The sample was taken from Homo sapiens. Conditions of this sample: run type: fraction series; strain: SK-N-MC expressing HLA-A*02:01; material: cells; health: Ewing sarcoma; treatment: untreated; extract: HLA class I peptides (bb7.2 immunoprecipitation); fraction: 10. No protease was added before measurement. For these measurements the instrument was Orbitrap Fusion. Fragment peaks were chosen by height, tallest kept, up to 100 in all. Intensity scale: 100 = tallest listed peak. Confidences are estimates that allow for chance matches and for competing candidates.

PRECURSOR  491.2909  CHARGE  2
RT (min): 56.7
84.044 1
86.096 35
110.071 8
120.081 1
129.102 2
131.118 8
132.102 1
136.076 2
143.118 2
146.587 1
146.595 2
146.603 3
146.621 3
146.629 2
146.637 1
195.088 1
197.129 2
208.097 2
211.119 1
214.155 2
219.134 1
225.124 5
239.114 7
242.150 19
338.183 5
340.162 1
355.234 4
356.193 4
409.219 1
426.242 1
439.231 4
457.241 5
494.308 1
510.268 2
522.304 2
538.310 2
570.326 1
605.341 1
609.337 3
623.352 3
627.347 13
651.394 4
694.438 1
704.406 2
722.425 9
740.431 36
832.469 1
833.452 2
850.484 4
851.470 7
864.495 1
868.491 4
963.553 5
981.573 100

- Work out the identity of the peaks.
  219.13 -> y2, 356.19 -> y3, 457.24 -> y4, 570.33 -> y5, 627.35 -> y6, 740.43 -> y7, 868.49 -> y8, 242.15 -> b2, 355.23 -> b3, 864.50 -> b8, 338.18 -> y3-H2O, 439.23 -> y4-H2O, 609.34 -> y6-H2O, 722.43 -> y7-H2O, 850.48 -> y8-H2O, 851.47 -> y8-NH3, 225.12 -> b2-NH3, 214.16 -> a2, 981.57 -> parent, 211.12 -> int TH-CO, 239.11 -> int TH, 340.16 -> int THT, 409.22 -> int GITH, 84.04 -> imm. Q-NH3, 86.10 -> imm. L/I, 110.07 -> imm. H

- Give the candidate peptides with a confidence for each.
  IQLGITHTV - 99%

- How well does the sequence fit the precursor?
  Theoretical m/z = 491.2900, thus error = +1.8 ppm.

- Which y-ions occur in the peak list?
  y2, y3, y4, y5, y6, y7 and y8.